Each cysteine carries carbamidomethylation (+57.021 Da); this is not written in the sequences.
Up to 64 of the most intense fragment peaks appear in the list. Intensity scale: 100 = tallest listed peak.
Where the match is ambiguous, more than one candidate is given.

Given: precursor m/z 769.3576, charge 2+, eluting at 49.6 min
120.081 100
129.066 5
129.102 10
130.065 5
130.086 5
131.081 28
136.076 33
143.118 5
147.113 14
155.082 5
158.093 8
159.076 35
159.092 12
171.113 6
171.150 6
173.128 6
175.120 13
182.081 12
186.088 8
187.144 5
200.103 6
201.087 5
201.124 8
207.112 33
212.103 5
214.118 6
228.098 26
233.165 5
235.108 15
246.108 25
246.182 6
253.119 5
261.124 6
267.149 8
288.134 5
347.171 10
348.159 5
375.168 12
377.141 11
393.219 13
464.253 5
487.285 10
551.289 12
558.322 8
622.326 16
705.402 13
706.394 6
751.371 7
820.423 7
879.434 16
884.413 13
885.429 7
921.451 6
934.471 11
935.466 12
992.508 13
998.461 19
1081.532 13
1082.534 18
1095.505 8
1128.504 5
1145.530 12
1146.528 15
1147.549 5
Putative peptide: SASFFNDFASAM[Oxidation]VK
Assignment confidence: firm, 99%
Calculated monoisotopic mass: 1536.6919 Da; Matched intensity: 59%; Bond coverage: 11 of 13; Termini: one end was not made by the enzyme
Interpreted peaks: Imm-F at 120.081 | y1-H2O at 129.102 | y1-NH3 at 130.086 | a2 at 131.081 | y1 at 147.113 | b2 at 159.076 | internal-SF-CO at 207.112 | b3-H2O at 228.098 | internal-SF at 235.108 | b3 at 246.108 | y2 at 246.182 | b4-H2O at 375.168 | y3 at 393.219 | y4 at 464.253 | y5-CH4SO at 487.285 | y5 at 551.289 | y6-CH4SO at 558.322 | y6 at 622.326 | y7-H2O at 751.371 | y8-CH4SO at 820.423 | y8 at 884.413 | y9 at 998.461 | y10-CH4SO at 1081.532 | y10-NH3 at 1128.504 | y10 at 1145.530 | y10 M+1 at 1146.528

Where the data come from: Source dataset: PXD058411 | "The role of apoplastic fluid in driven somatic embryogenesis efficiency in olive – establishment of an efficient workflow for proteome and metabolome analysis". Derived from Olea europaea subsp. europaea. The sample was digested using trypsin. Instrument = Orbitrap Exploris 240.